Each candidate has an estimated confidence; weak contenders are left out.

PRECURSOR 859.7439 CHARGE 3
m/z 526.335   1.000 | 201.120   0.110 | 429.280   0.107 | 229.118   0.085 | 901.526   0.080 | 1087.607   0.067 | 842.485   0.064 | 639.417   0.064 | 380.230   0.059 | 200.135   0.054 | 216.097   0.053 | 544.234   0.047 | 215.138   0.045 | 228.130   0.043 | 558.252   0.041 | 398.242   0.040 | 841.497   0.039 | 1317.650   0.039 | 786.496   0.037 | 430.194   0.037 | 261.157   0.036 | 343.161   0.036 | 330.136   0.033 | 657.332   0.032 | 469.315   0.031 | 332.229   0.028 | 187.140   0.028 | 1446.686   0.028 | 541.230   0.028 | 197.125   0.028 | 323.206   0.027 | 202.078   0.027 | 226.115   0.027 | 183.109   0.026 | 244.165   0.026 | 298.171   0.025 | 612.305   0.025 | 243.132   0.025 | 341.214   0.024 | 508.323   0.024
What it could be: none found
Neutral mass: 2576.210 Da

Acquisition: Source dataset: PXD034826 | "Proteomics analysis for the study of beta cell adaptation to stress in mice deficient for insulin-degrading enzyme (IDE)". Organism of origin: Mus musculus. Sample conditions: strain: NOD; material: pancreatic islets. Protein cleavage by trypsin. Note that the instrument was timsTOF. The software merged each recognised isotope cluster into one peak at charge 1.